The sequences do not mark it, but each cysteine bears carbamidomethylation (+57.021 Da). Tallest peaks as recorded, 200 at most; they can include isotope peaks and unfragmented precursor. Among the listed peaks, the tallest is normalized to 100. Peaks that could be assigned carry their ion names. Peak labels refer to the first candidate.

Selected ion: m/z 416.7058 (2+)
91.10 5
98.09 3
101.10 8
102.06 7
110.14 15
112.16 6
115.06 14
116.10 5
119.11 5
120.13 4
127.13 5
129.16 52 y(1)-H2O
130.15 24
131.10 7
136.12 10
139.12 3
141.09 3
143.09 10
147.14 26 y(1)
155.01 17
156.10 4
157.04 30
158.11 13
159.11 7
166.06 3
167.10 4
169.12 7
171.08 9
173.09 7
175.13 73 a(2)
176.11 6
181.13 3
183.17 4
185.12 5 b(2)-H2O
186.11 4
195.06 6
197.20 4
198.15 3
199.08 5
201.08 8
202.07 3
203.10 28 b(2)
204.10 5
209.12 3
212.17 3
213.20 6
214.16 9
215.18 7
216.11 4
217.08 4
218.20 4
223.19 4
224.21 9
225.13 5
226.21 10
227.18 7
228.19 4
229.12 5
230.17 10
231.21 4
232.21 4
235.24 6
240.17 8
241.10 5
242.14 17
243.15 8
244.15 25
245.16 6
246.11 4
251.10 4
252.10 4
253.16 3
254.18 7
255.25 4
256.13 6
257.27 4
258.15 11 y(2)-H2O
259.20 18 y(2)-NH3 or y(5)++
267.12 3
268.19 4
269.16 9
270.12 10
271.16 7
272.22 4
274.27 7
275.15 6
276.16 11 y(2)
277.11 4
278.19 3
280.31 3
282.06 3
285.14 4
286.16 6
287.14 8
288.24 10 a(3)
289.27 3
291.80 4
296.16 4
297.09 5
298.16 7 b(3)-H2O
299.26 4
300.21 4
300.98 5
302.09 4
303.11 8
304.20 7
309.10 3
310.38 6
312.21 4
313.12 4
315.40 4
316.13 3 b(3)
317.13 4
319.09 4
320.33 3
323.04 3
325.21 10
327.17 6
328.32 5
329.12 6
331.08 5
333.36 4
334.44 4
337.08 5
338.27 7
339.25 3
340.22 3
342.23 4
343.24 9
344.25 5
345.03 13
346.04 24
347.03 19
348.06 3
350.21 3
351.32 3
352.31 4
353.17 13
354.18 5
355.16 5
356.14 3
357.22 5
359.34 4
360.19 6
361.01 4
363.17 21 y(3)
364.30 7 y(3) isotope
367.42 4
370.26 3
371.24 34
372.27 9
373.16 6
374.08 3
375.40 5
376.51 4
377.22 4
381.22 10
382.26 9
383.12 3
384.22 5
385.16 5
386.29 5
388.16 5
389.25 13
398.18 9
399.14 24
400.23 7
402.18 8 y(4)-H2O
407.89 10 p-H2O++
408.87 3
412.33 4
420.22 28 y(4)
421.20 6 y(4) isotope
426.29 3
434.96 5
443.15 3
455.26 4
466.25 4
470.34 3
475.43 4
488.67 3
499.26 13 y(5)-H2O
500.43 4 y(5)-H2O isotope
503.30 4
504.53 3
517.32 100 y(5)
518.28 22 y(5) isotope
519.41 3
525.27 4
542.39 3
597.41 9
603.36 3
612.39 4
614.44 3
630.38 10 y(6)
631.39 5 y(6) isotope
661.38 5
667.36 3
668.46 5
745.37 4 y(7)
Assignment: SDLPGSEK (prob. 0.99)
Elemental formula: C34H57N9O15
Bonds covered: 7 of 7
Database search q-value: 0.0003
Order not shown by the fragments: none

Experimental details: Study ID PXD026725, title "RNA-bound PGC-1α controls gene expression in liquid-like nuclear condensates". Organism(s): Mus musculus. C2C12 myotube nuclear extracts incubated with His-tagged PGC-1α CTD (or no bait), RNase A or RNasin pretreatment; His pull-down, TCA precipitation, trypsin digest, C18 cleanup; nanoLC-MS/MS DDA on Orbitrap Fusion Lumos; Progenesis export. Peptides were produced with trypsin as the protease. The fragment scans are low resolution (about ±0.5 m/z).